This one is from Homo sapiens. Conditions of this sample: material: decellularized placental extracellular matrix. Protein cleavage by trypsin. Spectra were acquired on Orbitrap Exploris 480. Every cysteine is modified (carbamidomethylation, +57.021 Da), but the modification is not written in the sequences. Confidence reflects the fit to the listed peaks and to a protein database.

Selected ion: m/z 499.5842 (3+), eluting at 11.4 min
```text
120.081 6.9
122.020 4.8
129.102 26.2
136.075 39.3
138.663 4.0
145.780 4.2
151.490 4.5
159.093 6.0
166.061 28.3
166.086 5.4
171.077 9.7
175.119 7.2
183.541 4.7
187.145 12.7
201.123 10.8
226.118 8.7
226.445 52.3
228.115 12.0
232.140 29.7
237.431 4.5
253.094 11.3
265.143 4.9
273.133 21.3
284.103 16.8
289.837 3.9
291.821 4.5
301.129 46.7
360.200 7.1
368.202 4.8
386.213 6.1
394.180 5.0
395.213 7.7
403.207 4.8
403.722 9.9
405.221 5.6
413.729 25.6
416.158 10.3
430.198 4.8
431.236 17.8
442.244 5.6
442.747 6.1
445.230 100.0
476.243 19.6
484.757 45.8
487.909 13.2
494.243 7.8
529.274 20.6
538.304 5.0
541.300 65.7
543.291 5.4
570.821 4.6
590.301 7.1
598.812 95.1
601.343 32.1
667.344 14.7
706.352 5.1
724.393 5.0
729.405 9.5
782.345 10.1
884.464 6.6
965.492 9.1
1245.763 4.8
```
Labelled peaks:
175.119 → y1 +R
232.140 → y2 +G
529.274 → y5 +PAE
265.143 → y5^2
484.757 → y8^2 +PWR
541.300 → y9^2 +L
598.812 → y10^2 +D
667.344 → y11^2 +H
445.230 → y11^3
301.129 → b2 +YH
416.158 → b3 +D
476.243 → y8-NH3^2
590.301 → y10-NH3^2
273.133 → a2
253.094 → int(HD)
136.075 → imm Y
159.093 → imm W
Likeliest peptide: YHDLPWRPAEGR (confidence 0.99)
Chemical formula: C68H97N21O18
Theoretical neutral mass: 1495.7320 Da
Error: -0.9 ppm
Share of listed intensity explained: 55%
Protein match: Laminin subunit beta-1 (LAMB1, P07942)